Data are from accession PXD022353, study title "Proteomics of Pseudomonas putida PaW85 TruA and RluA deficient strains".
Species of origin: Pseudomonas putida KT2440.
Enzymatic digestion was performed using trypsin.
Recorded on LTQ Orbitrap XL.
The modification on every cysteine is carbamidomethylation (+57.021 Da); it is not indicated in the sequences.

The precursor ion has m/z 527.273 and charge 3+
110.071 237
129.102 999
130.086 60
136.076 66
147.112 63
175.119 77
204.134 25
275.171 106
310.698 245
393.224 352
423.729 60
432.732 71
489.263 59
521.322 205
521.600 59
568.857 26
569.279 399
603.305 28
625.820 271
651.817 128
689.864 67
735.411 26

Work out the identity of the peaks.
175.119  y1+
310.698  y5++
393.224  y3+
423.729  y7-H2O++
432.732  y7++
521.322  y4+
521.600  precursor-NH3+++
569.279  y10++
625.820  y11++
689.864  y12++
735.411  y6+

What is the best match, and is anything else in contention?
  NSKLSADEDVKFAR 99%

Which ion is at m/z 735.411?
Ion: y6+. m/z: 735.411. Corresponds to the last 6 residues (DVKFAR), charge 1+.

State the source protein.
Agglutination protein (tolC, Q88EE6), residues 44 to 57.

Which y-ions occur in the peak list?
y1, y3, y4, y5, y6, y7, y10, y11 and y12.

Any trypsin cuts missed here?
Total missed: 2 (after K3 and K11).